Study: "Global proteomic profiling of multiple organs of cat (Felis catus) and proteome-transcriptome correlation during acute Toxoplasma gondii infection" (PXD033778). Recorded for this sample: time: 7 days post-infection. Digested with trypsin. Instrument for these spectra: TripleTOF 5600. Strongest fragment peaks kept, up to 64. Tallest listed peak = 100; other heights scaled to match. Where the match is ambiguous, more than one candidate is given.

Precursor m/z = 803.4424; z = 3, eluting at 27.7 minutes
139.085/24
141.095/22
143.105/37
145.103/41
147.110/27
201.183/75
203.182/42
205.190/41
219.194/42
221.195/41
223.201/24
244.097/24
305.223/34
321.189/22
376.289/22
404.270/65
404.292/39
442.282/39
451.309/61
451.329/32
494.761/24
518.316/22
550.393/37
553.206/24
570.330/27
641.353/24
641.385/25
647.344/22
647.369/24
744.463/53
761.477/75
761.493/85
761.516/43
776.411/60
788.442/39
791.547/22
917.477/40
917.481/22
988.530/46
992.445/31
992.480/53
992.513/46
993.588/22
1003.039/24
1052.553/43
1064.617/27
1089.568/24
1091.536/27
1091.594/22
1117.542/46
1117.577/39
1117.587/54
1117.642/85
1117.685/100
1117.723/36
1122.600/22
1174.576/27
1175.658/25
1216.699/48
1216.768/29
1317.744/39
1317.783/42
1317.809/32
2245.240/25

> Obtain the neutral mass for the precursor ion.
That works out to 2407.305 Da: (m/z − 1.00728) × 3.

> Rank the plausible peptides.
[iTRAQ8plex]-VGGEESEVTVGGLEPGRK[iTRAQ8plex] [confident, 99%]

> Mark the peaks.
451.309,y1+
761.493,y4+
1117.642,y8+
1317.783,y10+
1003.039,y17++
518.316,b3+
647.369,b4+
776.411,b5+
992.480,b7+
1091.536,b8+
744.463,y4-NH3+
1174.576,b9-H2O+
376.289,a1+

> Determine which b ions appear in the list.
b3, b4, b5, b7 and b8.